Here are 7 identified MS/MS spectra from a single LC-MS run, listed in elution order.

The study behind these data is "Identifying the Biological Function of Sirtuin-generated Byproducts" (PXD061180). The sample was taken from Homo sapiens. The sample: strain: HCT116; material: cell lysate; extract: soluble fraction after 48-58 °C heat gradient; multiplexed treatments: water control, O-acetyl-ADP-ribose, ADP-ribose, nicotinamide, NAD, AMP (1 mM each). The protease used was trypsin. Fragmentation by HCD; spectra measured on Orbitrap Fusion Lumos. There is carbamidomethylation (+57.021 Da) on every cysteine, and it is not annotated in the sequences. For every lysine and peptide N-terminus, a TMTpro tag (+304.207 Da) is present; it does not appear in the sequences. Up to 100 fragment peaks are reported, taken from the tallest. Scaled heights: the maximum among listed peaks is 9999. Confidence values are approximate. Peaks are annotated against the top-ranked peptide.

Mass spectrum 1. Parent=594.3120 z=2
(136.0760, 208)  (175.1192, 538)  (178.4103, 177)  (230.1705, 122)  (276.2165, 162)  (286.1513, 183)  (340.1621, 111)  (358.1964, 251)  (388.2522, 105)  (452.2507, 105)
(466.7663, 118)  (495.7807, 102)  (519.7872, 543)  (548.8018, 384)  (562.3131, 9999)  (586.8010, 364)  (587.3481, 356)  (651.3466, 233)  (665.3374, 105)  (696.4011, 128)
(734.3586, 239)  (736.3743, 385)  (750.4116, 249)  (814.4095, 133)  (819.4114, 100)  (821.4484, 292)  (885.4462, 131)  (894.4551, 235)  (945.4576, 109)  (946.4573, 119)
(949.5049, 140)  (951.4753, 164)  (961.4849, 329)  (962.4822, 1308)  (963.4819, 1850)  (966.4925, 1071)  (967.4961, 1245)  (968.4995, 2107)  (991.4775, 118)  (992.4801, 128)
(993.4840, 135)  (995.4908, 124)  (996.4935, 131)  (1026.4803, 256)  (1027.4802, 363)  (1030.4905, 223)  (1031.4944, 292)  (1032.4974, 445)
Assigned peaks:
175.1192	y1 +R
665.3374	y5
736.3743	y6 +A
452.2507	b1 +M[Oxidation]
651.3466	b3 +AQ
814.4095	b4 +Y
885.4462	b5 +A
286.1513	y2-NH3
587.3481	b3-CH4SO
750.4116	b4-CH4SO
821.4484	b5-CH4SO
949.5049	b6-CH4SO
995.4908	b6-H2O
562.3131	parent-CH4SO++
136.0760	immonium Y
996.4935	b6-H2O isotope
Rank 1: M[Oxidation]AQYAQR (prob. 90%)
Mods: oxidation on M1 | Calculated monoisotopic mass: 1186.6089 Da | Precursor mass error: +0.4 ppm | Precursor neutral mass: 1186.609 Da | Residues the ladder does not order: none

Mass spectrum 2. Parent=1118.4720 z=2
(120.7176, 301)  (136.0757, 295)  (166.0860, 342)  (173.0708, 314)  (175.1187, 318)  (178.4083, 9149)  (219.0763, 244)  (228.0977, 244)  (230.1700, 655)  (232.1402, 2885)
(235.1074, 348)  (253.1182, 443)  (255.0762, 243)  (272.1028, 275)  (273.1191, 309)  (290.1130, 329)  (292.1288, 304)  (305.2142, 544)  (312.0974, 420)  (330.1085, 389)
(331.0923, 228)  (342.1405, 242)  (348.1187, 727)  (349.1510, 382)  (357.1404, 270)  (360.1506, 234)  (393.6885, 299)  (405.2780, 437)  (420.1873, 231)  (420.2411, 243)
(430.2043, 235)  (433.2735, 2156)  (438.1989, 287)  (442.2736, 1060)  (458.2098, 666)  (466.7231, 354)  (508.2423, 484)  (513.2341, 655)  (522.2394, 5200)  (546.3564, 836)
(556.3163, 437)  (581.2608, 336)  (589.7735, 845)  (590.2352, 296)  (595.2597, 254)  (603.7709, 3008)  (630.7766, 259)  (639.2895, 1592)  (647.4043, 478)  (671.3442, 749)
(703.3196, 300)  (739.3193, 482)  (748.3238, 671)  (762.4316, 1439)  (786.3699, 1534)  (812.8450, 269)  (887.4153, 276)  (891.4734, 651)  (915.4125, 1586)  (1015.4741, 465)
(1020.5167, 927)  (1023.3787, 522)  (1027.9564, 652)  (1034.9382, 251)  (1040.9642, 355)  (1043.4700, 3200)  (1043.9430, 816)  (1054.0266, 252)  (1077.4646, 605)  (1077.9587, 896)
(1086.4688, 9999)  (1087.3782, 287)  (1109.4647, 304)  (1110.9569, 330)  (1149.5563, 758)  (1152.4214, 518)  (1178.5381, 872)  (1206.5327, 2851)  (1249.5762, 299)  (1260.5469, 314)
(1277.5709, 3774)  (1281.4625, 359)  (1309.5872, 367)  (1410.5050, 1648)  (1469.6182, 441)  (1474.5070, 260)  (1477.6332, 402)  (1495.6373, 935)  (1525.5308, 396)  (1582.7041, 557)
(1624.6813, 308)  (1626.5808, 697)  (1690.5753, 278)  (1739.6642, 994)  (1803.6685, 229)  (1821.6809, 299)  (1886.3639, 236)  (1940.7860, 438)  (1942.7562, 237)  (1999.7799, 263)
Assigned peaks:
175.1187	y1 +R
232.1402	y2 +G
1087.3782	y8
1474.5070	y11 +EEE
1690.5753	y13 +TD
1803.6685	y14 +L
433.2735	b1 +Q
546.3564	b2 +L
647.4043	b3 +T
762.4316	b4 +D
891.4734	b5 +E
1020.5167	b6 +E
1149.5563	b7 +E
1309.5872	b8 +C
1469.6182	b9 +C
1582.7041	b10 +I
430.2043	y4-CH4SO
590.2352	y5-CH4SO
703.3196	y6-CH4SO
1023.3787	y8-CH4SO
1152.4214	y9-CH4SO
1281.4625	y10-CH4SO
1410.5050	y11-CH4SO
1525.5308	y12-CH4SO
1626.5808	y13-CH4SO
1739.6642	y14-CH4SO
1940.7860	b13-CH4SO
405.2780	a1
1086.4688	parent-CH4SO++
1109.4647	parent-H2O++
305.2142	whole tag
Rank 1: QLTDEEECCICM[Oxidation]DGR (prob. 99%)
Mods: oxidation on M12 | Calculated monoisotopic mass: 2234.9237 Da | Precursor mass error: +2.6 ppm | Precursor neutral mass: 2234.929 Da | Residues the ladder does not order: C11-D13

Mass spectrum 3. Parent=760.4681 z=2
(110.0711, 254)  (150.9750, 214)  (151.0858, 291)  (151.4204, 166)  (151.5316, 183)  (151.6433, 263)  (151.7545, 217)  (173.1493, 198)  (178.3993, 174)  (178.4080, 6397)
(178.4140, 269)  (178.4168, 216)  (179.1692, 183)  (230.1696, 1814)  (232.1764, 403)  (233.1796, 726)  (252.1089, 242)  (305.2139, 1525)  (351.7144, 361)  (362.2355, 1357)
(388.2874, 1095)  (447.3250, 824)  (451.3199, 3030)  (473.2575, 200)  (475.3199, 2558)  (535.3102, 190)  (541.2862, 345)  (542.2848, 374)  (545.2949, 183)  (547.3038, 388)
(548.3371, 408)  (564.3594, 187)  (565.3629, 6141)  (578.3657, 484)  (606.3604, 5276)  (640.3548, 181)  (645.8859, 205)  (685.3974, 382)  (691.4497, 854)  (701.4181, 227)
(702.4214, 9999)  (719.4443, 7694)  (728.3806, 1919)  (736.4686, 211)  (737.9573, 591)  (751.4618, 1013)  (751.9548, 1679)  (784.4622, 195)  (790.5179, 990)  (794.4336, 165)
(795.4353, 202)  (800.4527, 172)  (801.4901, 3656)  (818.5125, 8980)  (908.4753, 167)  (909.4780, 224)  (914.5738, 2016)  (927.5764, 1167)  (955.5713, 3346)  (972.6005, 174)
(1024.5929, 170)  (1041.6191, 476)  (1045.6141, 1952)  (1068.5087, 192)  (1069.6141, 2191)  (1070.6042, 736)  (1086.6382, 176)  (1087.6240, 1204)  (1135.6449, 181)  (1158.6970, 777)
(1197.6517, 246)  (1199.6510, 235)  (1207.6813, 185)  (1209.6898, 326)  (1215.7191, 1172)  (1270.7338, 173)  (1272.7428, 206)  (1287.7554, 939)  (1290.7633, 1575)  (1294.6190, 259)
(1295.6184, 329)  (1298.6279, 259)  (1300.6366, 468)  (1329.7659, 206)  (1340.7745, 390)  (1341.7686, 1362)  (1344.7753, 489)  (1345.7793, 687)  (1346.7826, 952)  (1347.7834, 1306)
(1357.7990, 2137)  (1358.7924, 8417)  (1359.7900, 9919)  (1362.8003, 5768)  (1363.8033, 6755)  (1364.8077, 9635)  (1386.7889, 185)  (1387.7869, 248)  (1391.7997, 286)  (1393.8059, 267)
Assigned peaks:
451.3199	y1 +K
565.3629	y2 +N
702.4214	y3 +H
801.4901	y4 +V
914.5738	y5 +L
1045.6141	y6 +M
1158.6970	y7 +L
362.2355	b1 +G
475.3199	b2 +L
606.3604	b3 +M
719.4443	b4 +L
818.5125	b5 +V
955.5713	b6 +H
1069.6141	b7 +N
535.3102	b7++
548.3371	y2-NH3
685.3974	y3-NH3
784.4622	y4-NH3
447.3250	a2
578.3657	a3
691.4497	a4
790.5179	a5
927.5764	a6
1041.6191	a7
751.4618	parent-H2O++
751.9548	parent-NH3++
252.1089	int. HN
110.0711	immonium H
305.2139	whole tag
Rank 1: GLMLVHNK (prob. 99%)
Mods: only the fixed ones | Calculated monoisotopic mass: 1518.9201 Da | Precursor mass error: +1.0 ppm | Precursor neutral mass: 1518.922 Da | Residues the ladder does not order: none

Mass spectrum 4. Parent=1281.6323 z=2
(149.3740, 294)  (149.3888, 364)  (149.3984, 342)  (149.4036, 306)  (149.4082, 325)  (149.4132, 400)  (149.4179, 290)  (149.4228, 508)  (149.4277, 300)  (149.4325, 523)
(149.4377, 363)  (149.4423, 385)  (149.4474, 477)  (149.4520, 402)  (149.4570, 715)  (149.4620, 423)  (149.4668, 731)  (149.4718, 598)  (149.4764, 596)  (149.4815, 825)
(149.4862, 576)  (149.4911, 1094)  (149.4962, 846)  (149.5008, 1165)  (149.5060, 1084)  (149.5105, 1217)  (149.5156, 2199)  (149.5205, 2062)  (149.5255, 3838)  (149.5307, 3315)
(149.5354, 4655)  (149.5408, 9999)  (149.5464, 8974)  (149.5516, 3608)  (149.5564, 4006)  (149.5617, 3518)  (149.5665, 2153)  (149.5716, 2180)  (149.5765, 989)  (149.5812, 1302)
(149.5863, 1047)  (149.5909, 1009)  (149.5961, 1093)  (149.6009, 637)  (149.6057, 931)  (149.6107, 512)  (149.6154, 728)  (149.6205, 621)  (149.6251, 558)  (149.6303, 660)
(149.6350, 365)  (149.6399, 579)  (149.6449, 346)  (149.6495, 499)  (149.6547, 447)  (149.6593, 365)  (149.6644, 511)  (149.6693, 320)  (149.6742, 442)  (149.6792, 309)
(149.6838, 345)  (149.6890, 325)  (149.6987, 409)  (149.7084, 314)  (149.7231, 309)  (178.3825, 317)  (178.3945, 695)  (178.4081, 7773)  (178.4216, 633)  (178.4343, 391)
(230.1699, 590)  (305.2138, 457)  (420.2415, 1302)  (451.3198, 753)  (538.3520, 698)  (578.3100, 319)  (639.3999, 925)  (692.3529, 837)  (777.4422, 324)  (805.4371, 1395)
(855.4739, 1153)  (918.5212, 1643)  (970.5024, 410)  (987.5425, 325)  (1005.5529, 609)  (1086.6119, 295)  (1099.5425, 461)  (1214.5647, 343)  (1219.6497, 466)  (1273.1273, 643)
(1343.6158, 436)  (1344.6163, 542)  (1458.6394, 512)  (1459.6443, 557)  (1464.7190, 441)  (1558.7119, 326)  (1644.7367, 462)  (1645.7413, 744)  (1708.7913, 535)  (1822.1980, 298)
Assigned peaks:
451.3198	y1 +K
538.3520	y2 +S
639.3999	y3 +T
855.4739	y5 +SE
970.5024	y6 +D
1099.5425	y7 +E
1214.5647	y8 +D
1343.6158	y9 +E
1458.6394	y10 +D
1644.7367	y12 +SV
420.2415	b1 +D
578.3100	b3 +GT
692.3529	b4 +N
805.4371	b5 +L
918.5212	b6 +L
1005.5529	b7 +S
1219.6497	b9 +VD
987.5425	b7-H2O
1086.6119	b8-H2O
777.4422	a5
1273.1273	parent-NH3++
305.2138	whole tag
1344.6163	y9 isotope
1459.6443	y10 isotope
1645.7413	y12 isotope
Rank 1: DGTNLLSVDEDEDSETSK (prob. 90%)
Mods: only the fixed ones | Calculated monoisotopic mass: 2561.2477 Da | Precursor mass error: +0.9 ppm | Precursor neutral mass: 2561.250 Da | Residues the ladder does not order: G2-T3, S14-E15

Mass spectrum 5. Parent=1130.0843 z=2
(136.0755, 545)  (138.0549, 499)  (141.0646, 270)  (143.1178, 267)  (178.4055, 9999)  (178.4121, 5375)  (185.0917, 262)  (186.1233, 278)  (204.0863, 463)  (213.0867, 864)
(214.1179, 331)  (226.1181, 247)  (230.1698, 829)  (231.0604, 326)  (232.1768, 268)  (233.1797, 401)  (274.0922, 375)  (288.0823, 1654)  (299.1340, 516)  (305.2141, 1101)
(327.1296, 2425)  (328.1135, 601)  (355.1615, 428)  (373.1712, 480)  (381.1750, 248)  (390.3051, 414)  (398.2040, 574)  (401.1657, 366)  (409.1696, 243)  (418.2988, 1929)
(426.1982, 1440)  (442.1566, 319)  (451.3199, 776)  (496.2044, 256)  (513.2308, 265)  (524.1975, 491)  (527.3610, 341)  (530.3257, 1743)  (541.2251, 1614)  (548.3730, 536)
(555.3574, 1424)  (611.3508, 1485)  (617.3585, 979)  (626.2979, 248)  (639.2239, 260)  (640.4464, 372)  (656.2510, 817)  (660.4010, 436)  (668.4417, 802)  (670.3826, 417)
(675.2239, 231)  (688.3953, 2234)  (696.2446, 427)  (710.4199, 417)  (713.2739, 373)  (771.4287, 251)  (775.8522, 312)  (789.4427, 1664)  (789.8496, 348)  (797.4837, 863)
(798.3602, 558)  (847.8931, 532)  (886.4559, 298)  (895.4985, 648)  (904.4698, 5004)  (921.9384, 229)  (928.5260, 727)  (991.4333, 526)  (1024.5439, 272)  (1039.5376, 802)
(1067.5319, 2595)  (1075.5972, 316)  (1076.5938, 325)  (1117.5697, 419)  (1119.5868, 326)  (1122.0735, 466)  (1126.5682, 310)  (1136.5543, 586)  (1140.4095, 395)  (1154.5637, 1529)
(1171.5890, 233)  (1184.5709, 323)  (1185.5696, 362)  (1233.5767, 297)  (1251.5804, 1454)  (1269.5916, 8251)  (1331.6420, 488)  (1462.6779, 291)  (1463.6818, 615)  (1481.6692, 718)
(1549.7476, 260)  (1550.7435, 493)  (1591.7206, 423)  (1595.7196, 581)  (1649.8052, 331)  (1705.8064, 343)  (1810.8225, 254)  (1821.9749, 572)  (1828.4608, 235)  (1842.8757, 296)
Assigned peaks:
451.3199	y1 +K
611.3508	y2 +C
710.4199	y3 +V
895.4985	y5 +GQ
1024.5439	y6 +E
1184.5709	y7 +C
1331.6420	y8 +F
1462.6779	y9 +M
1591.7206	y10 +E
418.2988	b1 +L
555.3574	b2 +H
668.4417	b3 +L
797.4837	b4 +E
928.5260	b5 +M
1075.5972	b6 +F
1549.7476	b10
390.3051	a1
527.3610	a2
640.4464	a3
305.2141	whole tag
1076.5938	b6 isotope
1185.5696	y7 isotope
Rank 1: LHLEMFCEGQVCK (prob. 90%)
Mods: only the fixed ones | Calculated monoisotopic mass: 2258.1507 Da | Precursor mass error: +1.5 ppm | Precursor neutral mass: 2258.154 Da | Residues the ladder does not order: G9-Q10

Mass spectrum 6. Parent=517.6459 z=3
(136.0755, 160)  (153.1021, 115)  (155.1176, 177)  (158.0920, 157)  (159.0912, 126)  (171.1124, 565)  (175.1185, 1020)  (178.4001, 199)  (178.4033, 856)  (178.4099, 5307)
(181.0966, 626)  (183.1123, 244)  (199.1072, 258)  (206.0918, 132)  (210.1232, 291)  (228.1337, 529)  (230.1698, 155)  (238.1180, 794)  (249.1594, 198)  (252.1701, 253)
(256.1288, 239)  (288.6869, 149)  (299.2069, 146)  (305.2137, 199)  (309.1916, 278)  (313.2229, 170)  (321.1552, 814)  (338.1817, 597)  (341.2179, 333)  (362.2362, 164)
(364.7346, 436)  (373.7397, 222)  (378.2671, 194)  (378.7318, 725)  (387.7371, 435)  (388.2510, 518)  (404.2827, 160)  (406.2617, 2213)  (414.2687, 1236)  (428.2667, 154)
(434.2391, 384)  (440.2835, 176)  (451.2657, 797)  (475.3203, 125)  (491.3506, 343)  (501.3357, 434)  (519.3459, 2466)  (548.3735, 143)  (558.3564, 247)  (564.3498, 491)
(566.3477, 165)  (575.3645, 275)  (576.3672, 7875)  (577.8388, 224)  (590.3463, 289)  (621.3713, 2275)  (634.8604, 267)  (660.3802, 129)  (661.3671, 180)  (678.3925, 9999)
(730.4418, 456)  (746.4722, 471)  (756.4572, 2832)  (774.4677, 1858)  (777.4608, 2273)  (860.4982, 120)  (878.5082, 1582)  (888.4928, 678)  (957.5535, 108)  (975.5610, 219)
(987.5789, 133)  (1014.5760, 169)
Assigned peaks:
175.1185	y1 +R
338.1817	y2 +Y
451.2657	y3 +L
564.3498	y4 +L
621.3713	y5 +G
678.3925	y6 +G
777.4608	y7 +V
878.5082	y8 +T
975.5610	y9 +P
406.2617	b1 +T
519.3459	b2 +L
576.3672	b3 +G
774.4677	b5 +PT
987.5789	b8 +VGG
158.0920	y1-NH3
321.1552	y2-NH3
434.2391	y3-NH3
661.3671	y6-NH3
860.4982	y8-H2O
957.5535	y9-H2O
1014.5760	y10-H2O
501.3357	b2-H2O
558.3564	b3-H2O
756.4572	b5-H2O
378.2671	a1
491.3506	a2
548.3735	a3
746.4722	a5
171.1124	int. LG
181.0966	int. PT-H2O
199.1072	int. PT
228.1337	int. GGL
238.1180	int. GPT-H2O
256.1288	int. GPT
341.2179	int. GGLL
136.0755	immonium Y
305.2137	whole tag
Rank 1: TLGPTVGGLLYR (prob. 99%)
Mods: only the fixed ones | Calculated monoisotopic mass: 1549.9153 Da | Precursor mass error: +0.4 ppm | Precursor neutral mass: 1549.916 Da | Residues the ladder does not order: none

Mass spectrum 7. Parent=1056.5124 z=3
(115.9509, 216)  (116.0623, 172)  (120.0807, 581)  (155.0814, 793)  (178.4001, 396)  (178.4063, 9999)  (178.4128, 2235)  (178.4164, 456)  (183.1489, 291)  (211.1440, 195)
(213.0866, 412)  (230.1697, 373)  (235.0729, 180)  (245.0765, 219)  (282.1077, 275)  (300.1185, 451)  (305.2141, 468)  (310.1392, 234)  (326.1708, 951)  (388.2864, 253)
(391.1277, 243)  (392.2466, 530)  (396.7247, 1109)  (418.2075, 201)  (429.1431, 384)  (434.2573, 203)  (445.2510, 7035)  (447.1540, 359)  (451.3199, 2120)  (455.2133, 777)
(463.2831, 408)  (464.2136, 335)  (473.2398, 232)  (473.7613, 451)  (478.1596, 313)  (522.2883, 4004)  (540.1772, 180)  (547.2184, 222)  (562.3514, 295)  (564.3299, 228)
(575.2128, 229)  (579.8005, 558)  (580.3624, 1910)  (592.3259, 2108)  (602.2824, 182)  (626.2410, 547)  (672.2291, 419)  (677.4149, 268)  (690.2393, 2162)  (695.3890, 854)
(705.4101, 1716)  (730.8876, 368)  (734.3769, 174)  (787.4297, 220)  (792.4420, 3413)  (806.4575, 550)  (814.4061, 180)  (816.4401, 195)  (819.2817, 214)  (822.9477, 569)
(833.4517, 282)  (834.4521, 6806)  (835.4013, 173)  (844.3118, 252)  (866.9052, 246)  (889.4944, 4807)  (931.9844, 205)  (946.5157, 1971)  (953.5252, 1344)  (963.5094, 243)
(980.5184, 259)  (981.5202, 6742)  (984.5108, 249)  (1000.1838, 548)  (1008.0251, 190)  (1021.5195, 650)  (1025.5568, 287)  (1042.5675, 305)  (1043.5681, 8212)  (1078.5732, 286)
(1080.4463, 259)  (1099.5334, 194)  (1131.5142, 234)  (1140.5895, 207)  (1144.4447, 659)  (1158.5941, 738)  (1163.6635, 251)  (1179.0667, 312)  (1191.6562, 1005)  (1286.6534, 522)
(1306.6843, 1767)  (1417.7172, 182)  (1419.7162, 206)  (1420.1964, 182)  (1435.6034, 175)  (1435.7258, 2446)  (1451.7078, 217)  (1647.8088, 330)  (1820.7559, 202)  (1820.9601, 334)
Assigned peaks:
451.3199	y1 +K
580.3624	y2 +E
695.3890	y3 +D
792.4420	y4 +P
396.7247	y4++
889.4944	y5 +P
445.2510	y5++
946.5157	y6 +G
473.7613	y6++
1043.5681	y7 +P
522.2883	y7++
1158.5941	y8 +D
579.8005	y8++
1286.6534	y10 +GA
866.9052	y14++
392.2466	b1 +S
463.2831	b2 +A
592.3259	b3 +E
705.4101	b4 +L
834.4521	b5 +E
981.5202	b6 +F
1078.5732	b7 +P
1191.6562	b8 +L
1306.6843	b9 +D
1435.7258	b10 +E
1647.8088	b12 +PD
562.3514	y2-H2O
1025.5568	y7-H2O
1140.5895	y8-H2O
816.4401	b5-H2O
963.5094	b6-H2O
1417.7172	b10-H2O
564.3299	a3
677.4149	a4
806.4575	a5
953.5252	a6
1163.6635	a8
155.0814	int. PG
183.1489	int. PL-CO
211.1440	int. PL
213.0866	int. PD
235.0729	int. SM[Oxidation]
245.0765	int. DE
282.1077	int. PDS-H2O
300.1185	int. PDS
310.1392	int. PPD
326.1708	int. PLD
391.1277	int. M[Oxidation]GAD
447.1540	int. PDSM[Oxidation]
455.2133	int. PLDE
464.2136	int. PGPPD
473.2398	int. FPLD
575.2128	int. PDSM[Oxidation]GA
120.0807	immonium F
305.2141	whole tag
Rank 1: SAELEFPLDEPDSM[Oxidation]GADPGPPDEK (prob. 99%)
Mods: oxidation on M14 | Calculated monoisotopic mass: 3166.5149 Da | Precursor mass error: +0.1 ppm | Precursor neutral mass: 3166.515 Da | Residues the ladder does not order: P11-D12, S13-M14, G15-A16